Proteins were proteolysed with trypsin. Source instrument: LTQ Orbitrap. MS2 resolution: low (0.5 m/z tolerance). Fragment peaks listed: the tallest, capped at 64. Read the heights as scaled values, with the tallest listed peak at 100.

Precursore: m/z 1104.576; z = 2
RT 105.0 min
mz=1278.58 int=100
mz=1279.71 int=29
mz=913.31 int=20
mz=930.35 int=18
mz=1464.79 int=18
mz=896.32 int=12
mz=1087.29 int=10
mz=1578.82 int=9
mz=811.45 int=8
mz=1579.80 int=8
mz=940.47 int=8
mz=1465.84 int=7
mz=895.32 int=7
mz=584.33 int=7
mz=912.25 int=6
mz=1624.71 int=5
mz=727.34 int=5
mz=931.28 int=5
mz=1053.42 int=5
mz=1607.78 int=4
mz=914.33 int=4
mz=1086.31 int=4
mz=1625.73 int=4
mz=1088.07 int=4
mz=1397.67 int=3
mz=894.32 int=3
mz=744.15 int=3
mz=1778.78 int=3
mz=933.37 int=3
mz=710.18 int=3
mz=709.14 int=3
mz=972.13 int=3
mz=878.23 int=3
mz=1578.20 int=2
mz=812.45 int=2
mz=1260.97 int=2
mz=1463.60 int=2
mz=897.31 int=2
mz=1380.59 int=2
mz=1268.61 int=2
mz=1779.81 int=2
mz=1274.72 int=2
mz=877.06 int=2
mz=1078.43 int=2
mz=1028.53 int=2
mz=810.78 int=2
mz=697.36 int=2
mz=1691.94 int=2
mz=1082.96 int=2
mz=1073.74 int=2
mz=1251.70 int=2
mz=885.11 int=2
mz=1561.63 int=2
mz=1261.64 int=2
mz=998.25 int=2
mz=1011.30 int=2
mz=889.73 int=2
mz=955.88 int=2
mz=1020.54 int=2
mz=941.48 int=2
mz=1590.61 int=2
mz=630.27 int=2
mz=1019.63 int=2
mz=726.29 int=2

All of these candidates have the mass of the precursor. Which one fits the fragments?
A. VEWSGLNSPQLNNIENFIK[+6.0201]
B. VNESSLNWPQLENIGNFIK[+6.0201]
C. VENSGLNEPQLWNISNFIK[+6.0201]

Option B.

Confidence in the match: firm
Fragment ions: y5+ 584.33, b6+ 630.27, y6+ 697.36, b7-H2O+ 726.29, b7-NH3+ 727.34, y7+ 811.45, y7+ M+1 812.45, b8-H2O+ 912.25, b8-NH3+ 913.31, b8-NH3+ M+1 914.33, b8+ 930.35, b8+ M+1 931.28, y16++ 933.37, y8+ 940.47, y8+ M+1 941.48, b11+ 1268.61, y11+ 1278.58, y11+ M+1 1279.71, b12-NH3+ 1380.59, b12+ 1397.67, y12+ 1464.79, y12+ M+1 1465.84, y13+ 1578.82, y13+ M+1 1579.80, b14-NH3+ 1607.78, b14+ 1624.71, b14+ M+1 1625.73, y14+ 1691.94, b16-NH3+ 1778.78, b16-NH3+ M+1 1779.81